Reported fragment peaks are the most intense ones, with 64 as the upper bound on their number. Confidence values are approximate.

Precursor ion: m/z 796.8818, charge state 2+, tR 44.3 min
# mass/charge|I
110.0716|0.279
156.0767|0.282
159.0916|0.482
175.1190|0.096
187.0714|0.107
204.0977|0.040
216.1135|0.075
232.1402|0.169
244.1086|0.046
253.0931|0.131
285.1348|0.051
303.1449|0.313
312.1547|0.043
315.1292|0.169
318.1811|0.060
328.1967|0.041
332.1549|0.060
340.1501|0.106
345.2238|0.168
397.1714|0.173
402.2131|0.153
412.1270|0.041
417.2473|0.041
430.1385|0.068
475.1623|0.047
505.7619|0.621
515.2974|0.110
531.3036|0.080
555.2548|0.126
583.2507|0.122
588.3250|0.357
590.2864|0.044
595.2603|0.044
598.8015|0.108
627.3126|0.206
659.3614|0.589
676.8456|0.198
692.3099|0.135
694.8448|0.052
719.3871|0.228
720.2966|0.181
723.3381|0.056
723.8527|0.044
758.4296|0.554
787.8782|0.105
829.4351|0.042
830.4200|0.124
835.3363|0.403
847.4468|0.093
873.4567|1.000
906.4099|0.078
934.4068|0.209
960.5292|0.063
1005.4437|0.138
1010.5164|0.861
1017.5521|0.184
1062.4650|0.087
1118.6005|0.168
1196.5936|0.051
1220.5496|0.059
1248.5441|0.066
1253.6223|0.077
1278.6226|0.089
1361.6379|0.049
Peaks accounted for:
y1 +R	175.1190
y2 +G	232.1402
y3 +L	345.2238
y4 +W	531.3036
y5 +G	588.3250
y6 +A	659.3614
y7 +V	758.4296
y8 +D	873.4567
y9 +H	1010.5164
y9²⁺	505.7619
y10 +W	1196.5936
y10²⁺	598.8015
y11 +G	1253.6223
y11²⁺	627.3126
y12²⁺ +V	676.8456
b3 +[-17.0265]-QEV	340.1501
b4 +G	397.1714
b5 +W	583.2507
b7 +HD	835.3363
b8 +V	934.4068
b9 +A	1005.4437
b10 +G	1062.4650
b11 +W	1248.5441
b12 +L	1361.6379
y3-NH3	328.1967
y10-NH3²⁺	590.2864
a3	312.1547
a5	555.2548
a8	906.4099
a11	1220.5496
parent-H2O²⁺	787.8782
internal-GW-CO	216.1135
internal-GW	244.1086
internal-HD	253.0931
immonium H	110.0716
immonium W	159.0916
Potential peptides: {"[-17.0265]-QEVGWHDVAGWLGR": "near certain"}
Mods: cyclisation to pyroglutamate on the N-terminus
Monoisotopic mass: 1591.7532 Da
Share of listed intensity explained: 72%
Cleavages seen: 12 of 13
Protein: ATP-dependent 6-phosphofructokinase, liver type (PFKL, P17858)
Location: 448-461
Neutral mass: 1591.749 Da

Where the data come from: Species sampled: Homo sapiens. Sample conditions: run type: fraction series; strain: Hep3B; material: cells; health: hepatocellular carcinoma; method: Q Exactive, data-dependent LC-MS/MS; fraction: fraction 13. Frag. method: HCD.